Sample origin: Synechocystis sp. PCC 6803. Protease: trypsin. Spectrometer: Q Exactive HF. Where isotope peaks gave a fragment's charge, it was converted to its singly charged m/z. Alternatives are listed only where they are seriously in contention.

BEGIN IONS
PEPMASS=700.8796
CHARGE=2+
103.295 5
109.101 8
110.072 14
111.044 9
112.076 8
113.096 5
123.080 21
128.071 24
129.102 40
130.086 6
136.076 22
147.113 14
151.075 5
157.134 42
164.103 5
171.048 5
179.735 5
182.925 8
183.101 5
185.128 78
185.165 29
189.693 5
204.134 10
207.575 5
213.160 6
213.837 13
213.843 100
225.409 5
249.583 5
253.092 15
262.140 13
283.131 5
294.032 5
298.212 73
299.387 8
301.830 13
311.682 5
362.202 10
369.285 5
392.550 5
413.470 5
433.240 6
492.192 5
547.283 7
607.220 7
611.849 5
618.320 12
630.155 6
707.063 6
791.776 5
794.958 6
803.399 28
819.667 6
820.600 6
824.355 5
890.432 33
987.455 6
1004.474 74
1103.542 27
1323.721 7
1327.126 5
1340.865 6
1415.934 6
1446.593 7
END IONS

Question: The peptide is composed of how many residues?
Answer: A total of 15 residues.

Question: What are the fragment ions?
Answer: [(147.11, "y1+"), (204.13, "y2+"), (362.20, "y4+"), (433.24, "y5+"), (547.28, "y6+"), (618.32, "y7+"), (803.40, "y9+"), (890.43, "y10+"), (1004.47, "y11+"), (1103.54, "y12+"), (185.13, "b2+"), (298.21, "b3+"), (129.10, "y1-H2O+"), (130.09, "y1-NH3+"), (987.46, "y11-NH3+"), (157.13, "a2+"), (185.17, "internal LV-CO"), (213.16, "internal LV")]

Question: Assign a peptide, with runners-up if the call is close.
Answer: AILVNSGQANAGTGK
Posterior probability: 0.99

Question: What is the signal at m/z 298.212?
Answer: Assignment for m/z 298.212: b3+, i.e. the first 3 residues (AIL), charge 1+.

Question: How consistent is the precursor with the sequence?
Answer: The expected m/z is 700.8782, making the error +1.9 ppm.

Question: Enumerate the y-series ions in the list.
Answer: y1, y2, y4, y5, y6, y7, y9, y10, y11 and y12.

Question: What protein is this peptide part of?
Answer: Arginine biosynthesis bifunctional protein ArgJ (argJ, P74122), residues 74 to 88.